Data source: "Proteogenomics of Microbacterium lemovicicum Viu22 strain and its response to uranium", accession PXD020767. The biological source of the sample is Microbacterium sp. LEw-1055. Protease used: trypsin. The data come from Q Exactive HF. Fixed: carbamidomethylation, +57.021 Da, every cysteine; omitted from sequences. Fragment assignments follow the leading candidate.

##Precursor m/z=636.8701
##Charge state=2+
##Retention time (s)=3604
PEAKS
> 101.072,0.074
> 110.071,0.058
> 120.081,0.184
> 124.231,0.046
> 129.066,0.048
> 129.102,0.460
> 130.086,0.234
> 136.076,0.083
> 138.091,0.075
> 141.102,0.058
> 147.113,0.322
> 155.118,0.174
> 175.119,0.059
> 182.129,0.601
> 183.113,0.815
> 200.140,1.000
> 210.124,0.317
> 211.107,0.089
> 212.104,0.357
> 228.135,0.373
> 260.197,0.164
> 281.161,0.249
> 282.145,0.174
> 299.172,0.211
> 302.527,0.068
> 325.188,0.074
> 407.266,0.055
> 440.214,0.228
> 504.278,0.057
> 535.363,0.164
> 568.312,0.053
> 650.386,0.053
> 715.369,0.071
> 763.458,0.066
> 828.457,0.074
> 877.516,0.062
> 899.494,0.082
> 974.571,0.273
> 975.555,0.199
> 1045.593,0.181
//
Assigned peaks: 101.072: a1+; 120.081: imm F; 129.102: y1-H2O+; 130.086: y1-NH3+; 147.113: y1+; 200.140: a2+; 210.124: b2-H2O+; 211.107: b2-NH3+; 212.104: PN internal; 228.135: b2+; 260.197: y2+; 281.161: b3-H2O+; 282.145: b3-NH3+; 299.172: b3+; 325.188: PNL internal; 407.266: y3+; 440.214: PNLD internal; 504.278: LDKF internal; 535.363: y4+; 568.312: PNLDK internal; 650.386: y5+; 877.516: y7+; 974.571: y8+
Best candidate: QVAPNLDKFLK 0.99
Calculated mass: 1271.7238 Da | Mass error: +1.5 ppm | Intensity explained: 65% | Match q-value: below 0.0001 | Measured neutral mass: 1271.726 Da | Order not shown by the fragments: Q1-V2, N5-L6